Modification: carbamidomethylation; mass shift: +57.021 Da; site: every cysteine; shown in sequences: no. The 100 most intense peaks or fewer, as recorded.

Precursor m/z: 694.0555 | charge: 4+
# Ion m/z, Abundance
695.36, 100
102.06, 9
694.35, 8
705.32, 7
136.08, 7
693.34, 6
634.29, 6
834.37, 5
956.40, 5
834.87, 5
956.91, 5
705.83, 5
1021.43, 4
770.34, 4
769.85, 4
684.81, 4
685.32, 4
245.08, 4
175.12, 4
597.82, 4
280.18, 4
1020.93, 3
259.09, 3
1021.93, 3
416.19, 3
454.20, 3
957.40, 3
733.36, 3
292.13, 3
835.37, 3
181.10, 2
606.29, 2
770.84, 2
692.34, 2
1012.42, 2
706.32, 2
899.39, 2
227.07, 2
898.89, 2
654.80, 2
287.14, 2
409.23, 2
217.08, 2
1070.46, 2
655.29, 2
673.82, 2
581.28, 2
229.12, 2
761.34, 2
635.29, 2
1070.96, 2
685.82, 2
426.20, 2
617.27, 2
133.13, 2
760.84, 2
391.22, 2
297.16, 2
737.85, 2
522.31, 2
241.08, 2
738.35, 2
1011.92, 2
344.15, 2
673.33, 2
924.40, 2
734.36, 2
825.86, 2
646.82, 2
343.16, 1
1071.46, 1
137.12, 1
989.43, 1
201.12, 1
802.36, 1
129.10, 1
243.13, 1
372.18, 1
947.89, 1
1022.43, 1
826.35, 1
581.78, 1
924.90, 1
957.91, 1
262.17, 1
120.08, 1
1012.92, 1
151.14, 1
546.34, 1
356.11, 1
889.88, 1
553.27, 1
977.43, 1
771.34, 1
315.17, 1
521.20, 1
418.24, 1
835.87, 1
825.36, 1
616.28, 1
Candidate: YQGDGIVEDEEETM(+15.99)ENNEEKKDR
Posterior probability: 99%
Molecular formula: C111H173N31O50S | Monoisotopic mass: 2772.1668 Da | Precursor error: +9.4 ppm | Intensity explained: 50% | Source protein: Bcl-2-associated transcription factor 1 (BCLAF1, Q9NYF8) | Location: 892-914 | Organism: Homo sapiens | Residues whose order the peaks leave open: Y1-Q2, G3-G5, E15-E19, K21-D22
Fragment annotation:
  102.06 imm E
  705.32 y11++
  136.08 imm Y
  634.29 b6
  834.37 y13++
  956.40 y15++
  834.87 y13++ iso1
  956.91 y15++ iso1
  705.83 y11++ iso1
  1021.43 y16++ iso1
  770.34 y12++ iso1
  769.85 y12++
  245.08 internal ED
  175.12 y1
  1020.93 y16++
  259.09 internal EE
  1021.93 y16++ iso2
  957.40 y15++ iso2
  733.36 b7
  292.13 b2
  835.37 y13++ iso2
  606.29 a6
  770.84 y12++ iso2
  1012.42 y16-NH3++
  706.32 y11++ iso2
  899.39 y14++ iso1
  227.07 internal ED-H2O
  898.89 y14++
  654.80 y10++
  217.08 internal ED-CO
  1070.46 y17++
  673.82 y11-CH4SO++ iso1
  581.28 y9++
  229.12 internal VE
  761.34 y12-NH3++
  635.29 b6 iso1
  1070.96 y17++ iso1
  617.27 b6-NH3
  760.84 y12-H2O++
  737.85 y12-CH4SO++
  241.08 internal EE-H2O
  738.35 y12-CH4SO++ iso1
  1011.92 y16-H2O++
  344.15 internal VED
  673.33 y11-CH4SO++
  924.40 y15-CH4SO++
  734.36 b7 iso1
  825.86 y13-NH3++
  343.16 internal GDGI
  1071.46 y17++ iso2
  201.12 internal VE-CO
  947.89 y15-NH3++
  1022.43 y16++ iso3
  826.35 y13-NH3++ iso1
  581.78 y9++ iso1
  924.90 y15-CH4SO++ iso1
  957.91 y15++ iso3
  1012.92 y16-NH3++ iso1
  546.34 y4
  889.88 y14-H2O++
  977.43 b9
  771.34 y12++ iso3
  521.20 b5
  418.24 y3
  835.87 y13++ iso3
  825.36 y13-H2O++
  616.28 b6-H2O

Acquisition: Sample origin: Homo sapiens. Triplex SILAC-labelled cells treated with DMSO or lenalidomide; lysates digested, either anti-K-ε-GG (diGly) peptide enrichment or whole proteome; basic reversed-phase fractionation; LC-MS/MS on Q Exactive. Recorded for this sample: extract: whole proteome; method: triplex SILAC (light/medium/heavy), basic reversed-phase fractionation, Q Exactive; silac mix: light DMSO, medium lenalidomide 1 uM, heavy lenalidomide 10 uM; fraction: A. The digestion used trypsin. Which fragmentation method? HCD.